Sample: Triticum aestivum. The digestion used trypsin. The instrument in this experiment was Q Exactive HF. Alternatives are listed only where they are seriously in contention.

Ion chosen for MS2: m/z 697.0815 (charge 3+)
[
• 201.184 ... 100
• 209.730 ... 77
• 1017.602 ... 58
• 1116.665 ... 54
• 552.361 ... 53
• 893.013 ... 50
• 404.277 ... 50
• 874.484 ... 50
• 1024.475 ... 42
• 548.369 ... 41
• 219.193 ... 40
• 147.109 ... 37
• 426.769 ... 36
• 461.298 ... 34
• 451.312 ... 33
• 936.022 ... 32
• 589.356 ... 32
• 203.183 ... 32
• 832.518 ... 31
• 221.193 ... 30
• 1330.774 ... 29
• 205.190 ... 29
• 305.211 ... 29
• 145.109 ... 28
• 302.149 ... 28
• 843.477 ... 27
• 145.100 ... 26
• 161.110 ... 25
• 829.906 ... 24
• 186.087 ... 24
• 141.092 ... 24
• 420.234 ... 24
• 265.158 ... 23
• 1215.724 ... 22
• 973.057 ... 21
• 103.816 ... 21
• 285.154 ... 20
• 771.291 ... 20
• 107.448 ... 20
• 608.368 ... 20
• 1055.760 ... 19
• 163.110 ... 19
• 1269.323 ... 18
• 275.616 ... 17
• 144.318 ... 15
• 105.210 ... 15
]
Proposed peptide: [iTRAQ8plex]-VGQAVDVVGQAGRPK[iTRAQ8plex]
Confidence: very strong
Elemental formula: C77[13C]14H157N27[15N]2O26; Theoretical neutral mass: 2088.2265 Da; Bond coverage: 10 of 14; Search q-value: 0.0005; Precursor neutral mass: 2088.223 Da; Stretches of unproven order: A4-V5, G9-Q10, A11-R13
Peak identities:
mz,ion
451.312,y1+ +K[iTRAQ8plex]
548.369,y2+ +P
832.518,y5+ +AGR
1017.602,y7+ +GQ
1116.665,y8+ +V
1215.724,y9+ +V
608.368,y9++
1330.774,y10+ +D
843.477,y14++
404.277,b1+ +[iTRAQ8plex]-V
461.298,b2+ +G
589.356,b3+ +Q
874.484,b6+ +AVD
285.154,internal-VGQ
305.211,intact tag